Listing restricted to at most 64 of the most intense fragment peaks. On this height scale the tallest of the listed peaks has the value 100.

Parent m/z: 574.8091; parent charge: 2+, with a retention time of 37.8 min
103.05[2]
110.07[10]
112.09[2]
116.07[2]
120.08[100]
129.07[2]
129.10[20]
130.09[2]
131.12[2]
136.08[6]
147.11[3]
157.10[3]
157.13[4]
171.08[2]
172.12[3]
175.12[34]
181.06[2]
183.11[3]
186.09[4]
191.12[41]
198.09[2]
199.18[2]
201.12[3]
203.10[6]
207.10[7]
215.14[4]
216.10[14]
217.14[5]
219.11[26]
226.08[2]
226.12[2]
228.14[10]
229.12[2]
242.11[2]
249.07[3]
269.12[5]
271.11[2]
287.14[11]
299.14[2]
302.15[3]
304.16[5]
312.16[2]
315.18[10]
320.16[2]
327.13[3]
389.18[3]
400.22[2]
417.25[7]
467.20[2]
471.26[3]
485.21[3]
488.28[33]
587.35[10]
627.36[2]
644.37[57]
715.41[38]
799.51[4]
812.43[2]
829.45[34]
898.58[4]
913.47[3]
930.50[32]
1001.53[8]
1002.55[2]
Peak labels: 112.09 = imm. R-NH3; 120.08 = imm. F; 129.07 = int. AG; 129.10 = int. GV-CO; 157.10 = int. GV; 175.12 = y1; 186.09 = int. NA; 191.12 = a2; 198.09 = int. TN-H2O; 216.10 = int. TN; 219.11 = b2; 228.14 = int. AGV; 287.14 = y2-NH3; 302.15 = b3-H2O; 304.16 = y2; 320.16 = b3; 400.22 = y3-NH3; 417.25 = y3; 471.26 = y4-NH3; 488.28 = y4; 587.35 = y5; 644.37 = y6; 715.41 = y7; 812.43 = y8-NH3; 829.45 = y8; 913.47 = y9-NH3; 930.50 = y9
Top candidate: FATNAGVALER [99%]
Elemental formula: C50H81N15O16
Calculated monoisotopic mass: 1147.5986 Da
Mass error: +4.4 ppm
Explained intensity: 79%
Backbone bonds with an ion: 9 of 10
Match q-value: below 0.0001
From protein: HD domain protein (TPHV1_80075, A0A0B7H099)
Precursor neutral mass: 1147.604 Da
Order not fixed by the main ion series: F1-A2

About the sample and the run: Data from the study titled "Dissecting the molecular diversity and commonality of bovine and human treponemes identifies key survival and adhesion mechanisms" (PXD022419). Sample conditions: material: cell pellet. Protein cleavage by trypsin. These spectra were measured on Q Exactive.